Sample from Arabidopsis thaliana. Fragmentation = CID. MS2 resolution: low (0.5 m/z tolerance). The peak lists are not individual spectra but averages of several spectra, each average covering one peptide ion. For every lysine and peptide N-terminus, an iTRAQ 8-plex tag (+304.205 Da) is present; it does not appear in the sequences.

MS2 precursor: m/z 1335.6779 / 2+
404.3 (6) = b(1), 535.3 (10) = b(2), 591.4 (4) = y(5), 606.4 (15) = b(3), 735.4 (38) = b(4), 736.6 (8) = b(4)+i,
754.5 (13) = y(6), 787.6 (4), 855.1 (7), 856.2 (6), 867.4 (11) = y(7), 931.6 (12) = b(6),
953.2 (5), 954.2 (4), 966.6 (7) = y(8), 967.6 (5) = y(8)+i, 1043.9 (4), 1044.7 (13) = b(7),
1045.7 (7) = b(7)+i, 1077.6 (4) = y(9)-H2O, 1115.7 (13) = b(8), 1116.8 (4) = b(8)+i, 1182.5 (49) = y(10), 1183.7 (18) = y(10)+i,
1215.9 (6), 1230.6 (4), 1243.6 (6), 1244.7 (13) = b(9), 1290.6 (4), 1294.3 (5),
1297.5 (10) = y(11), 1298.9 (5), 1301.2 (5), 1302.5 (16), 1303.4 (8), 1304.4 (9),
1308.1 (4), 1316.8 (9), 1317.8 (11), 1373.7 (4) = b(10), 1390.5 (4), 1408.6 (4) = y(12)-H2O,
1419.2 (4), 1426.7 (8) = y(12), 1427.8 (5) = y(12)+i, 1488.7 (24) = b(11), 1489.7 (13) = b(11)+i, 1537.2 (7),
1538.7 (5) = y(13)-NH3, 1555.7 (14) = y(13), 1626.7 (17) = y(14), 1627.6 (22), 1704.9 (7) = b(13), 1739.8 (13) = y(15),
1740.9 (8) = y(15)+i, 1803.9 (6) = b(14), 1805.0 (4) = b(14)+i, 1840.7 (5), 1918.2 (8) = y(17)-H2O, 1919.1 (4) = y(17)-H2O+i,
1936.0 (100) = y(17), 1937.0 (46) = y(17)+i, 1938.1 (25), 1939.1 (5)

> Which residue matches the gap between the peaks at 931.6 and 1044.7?
Subtraction gives 113.1, which matches the residue mass of leucine or isoleucine (L/I) (113.1).

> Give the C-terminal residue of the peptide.
Arginine [R].

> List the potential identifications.
#1 VMAEPVLAEEDSEVLYSETVR - 0.99

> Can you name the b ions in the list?
b1, b2, b3, b4, b6, b7, b8, b9, b10, b11, b13 and b14.